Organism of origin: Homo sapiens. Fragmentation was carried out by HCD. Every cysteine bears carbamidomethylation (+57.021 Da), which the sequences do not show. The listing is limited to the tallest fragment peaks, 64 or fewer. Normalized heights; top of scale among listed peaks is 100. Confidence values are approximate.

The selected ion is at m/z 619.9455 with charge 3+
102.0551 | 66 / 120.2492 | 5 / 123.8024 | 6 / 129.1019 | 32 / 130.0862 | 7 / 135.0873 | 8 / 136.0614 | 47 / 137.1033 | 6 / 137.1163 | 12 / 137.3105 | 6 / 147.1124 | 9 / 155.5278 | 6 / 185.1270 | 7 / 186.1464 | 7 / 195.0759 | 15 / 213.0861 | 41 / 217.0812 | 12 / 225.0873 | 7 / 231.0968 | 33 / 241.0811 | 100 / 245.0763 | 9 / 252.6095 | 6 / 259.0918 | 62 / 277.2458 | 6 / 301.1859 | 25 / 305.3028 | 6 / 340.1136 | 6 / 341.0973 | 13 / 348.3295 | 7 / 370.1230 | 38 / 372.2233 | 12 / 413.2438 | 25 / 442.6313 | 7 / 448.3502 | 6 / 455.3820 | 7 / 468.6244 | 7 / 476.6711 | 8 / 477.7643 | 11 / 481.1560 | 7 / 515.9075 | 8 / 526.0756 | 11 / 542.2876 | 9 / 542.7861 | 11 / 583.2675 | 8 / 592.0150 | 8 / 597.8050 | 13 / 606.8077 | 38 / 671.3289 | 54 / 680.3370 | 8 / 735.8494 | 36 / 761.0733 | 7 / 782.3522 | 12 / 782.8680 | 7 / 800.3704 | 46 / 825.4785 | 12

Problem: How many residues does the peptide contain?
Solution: It contains 16 residues.

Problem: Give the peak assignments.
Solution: 147.11 [y1 +K], 301.19 [y3 +PG], 372.22 [y4 +A], 825.48 [y8], 413.24 [y8++], 477.76 [y9++ +E], 542.29 [y10++ +E], 606.81 [y11++ +E], 671.33 [y12++ +E], 735.85 [y13++ +E], 800.37 [y14++ +E], 259.09 [b2 +EE], 129.10 [y1-H2O], 130.09 [y1-NH3], 597.81 [y11-H2O++], 241.08 [b2-H2O], 370.12 [b3-H2O], 102.06 [a1], 231.10 [a2], 542.79 [y10++ M+1]

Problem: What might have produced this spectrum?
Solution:
  EEEEEEEEPVKEAPGK [99%]

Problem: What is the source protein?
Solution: Nucleolin (NCL, P19338), residues 264 to 279.

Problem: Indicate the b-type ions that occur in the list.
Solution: b2.